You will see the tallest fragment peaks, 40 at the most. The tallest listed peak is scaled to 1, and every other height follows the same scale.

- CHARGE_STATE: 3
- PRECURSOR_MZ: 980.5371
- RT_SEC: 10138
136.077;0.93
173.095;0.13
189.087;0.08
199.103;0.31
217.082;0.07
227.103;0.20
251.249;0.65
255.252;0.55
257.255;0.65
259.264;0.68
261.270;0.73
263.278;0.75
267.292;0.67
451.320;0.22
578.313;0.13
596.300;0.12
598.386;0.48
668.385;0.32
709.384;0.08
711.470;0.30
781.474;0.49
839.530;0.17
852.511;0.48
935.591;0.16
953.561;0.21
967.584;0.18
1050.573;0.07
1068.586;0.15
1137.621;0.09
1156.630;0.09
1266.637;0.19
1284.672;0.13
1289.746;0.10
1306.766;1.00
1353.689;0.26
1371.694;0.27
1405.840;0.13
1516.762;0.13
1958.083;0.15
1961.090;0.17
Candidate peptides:
- [+304.2071]-SIYIATDSESYVPEIQQLFK[+304.2071] (confident)
Chemical formula: C123[13C]14H213N25[15N]4O41
Mass error: +2.4 ppm
Matched intensity: 54%
Bond coverage: 14 of 19
Protein: GDP-fucose protein O-fucosyltransferase 1 (POFUT1, P83337)
Residues: 309-328
Species: Cricetulus griseus
Residues the ladder does not order: S1-Y3, S8-E9, P13-I15
Fragment assignments:
y_1 451.32
y_2 598.39
y_3 711.47
y_4 839.53
y_5 967.58
y_8 1306.77
y_9 1405.84
b_3 668.39
b_4 781.47
b_5 852.51
b_6 953.56
b_7 1068.59
b_9 1284.67
b_10 1371.69
y_8-NH3 1289.75
b_7-H2O 1050.57
b_8-H2O 1137.62
b_9-H2O 1266.64
b_10-H2O 1353.69
b_11-H2O 1516.76
int TD-CO 189.09
int TD 217.08
int PE 227.10
int PEIQQ 596.30
int PEIQQL 709.38
immonium Y 136.08

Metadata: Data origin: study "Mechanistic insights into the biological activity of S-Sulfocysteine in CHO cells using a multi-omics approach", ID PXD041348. Biological source: Cricetulus griseus. Sample details: run type: fraction series; strain: CHO-K1 GS; material: cells; extract: tryptic peptides, high pH reversed-phase fraction; fraction: fraction 3. The protease here was trypsin. These spectra were measured on timsTOF Pro.